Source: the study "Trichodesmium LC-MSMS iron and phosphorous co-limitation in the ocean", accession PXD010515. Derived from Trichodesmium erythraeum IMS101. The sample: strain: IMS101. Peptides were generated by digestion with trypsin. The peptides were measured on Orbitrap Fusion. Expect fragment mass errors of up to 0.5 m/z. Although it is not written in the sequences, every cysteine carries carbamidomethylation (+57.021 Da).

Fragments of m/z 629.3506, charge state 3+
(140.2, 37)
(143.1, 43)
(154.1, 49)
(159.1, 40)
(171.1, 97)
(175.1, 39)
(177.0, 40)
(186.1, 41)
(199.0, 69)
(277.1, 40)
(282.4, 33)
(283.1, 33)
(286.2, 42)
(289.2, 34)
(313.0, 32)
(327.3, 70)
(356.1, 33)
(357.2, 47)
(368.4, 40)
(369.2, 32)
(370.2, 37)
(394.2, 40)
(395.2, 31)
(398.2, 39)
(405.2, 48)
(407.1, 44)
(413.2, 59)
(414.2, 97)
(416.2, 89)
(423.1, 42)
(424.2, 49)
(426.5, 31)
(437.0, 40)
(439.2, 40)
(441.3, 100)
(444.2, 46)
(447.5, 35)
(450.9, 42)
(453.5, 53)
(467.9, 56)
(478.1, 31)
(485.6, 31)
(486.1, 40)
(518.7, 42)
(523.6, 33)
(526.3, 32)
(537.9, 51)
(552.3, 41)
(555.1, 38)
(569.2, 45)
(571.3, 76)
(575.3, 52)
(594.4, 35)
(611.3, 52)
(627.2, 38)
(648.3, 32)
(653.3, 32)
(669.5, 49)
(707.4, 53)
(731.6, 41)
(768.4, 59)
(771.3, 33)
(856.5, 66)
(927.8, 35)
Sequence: GLDFQDLIQEGVIGLLR (prob. 0.90)
Mods: none; Formula: C85H140N22O26; Precursor error: -0.5 ppm; Backbone bonds with an ion: 3 of 16; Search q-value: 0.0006; Protein: RNA polymerase, sigma 28 subunit (Tery_1214, Q116K5); Protein's organism: Trichodesmium erythraeum; Observed mass: 1885.030 Da
Ion assignments: 143.1 a2, 171.1 b2, 175.1 y1, 286.2 b3 or y5++, 571.3 y5, 856.5 y8 or b16++